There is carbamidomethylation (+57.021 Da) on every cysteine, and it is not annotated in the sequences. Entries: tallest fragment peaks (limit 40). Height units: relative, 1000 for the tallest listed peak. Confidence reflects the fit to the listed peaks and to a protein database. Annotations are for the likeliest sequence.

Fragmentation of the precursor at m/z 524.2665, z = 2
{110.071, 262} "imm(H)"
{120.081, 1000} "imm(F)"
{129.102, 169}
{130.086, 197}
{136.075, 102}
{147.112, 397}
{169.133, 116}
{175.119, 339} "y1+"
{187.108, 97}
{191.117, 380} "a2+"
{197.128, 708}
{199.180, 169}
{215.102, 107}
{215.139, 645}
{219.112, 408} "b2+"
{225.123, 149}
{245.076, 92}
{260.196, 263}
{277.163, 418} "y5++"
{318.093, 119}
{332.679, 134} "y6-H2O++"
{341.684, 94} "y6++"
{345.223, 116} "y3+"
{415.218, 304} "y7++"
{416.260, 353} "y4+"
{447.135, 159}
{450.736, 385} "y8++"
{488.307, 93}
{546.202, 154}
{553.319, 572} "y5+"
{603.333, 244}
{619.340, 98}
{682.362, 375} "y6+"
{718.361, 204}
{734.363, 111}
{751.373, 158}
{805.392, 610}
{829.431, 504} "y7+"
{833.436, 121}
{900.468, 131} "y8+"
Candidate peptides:
1. FAFEHAAVR - probable, 90%
Modifications: none
Precursor error: -10.8 ppm
Share of listed intensity explained: 52%
Cleavages seen: 7 of 8
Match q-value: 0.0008
Protein: Long-chain-fatty-acid--AMP ligase FadD32 (fadD32, O53580)
Location: 291-299
Organism: Mycobacterium tuberculosis
Measured neutral mass: 1046.518 Da
Cleavage: one end was not made by the enzyme
Residues whose order the peaks leave open: A7-V8

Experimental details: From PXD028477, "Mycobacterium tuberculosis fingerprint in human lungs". Species listed for the study: Homo sapiens and Mycobacterium tuberculosis H37Rv. Experimental condition: material: exhaled breath condensate; extract: total protein, trypsin digest. Protein cleavage by trypsin. Acquisition instrument: Q Exactive HF-X.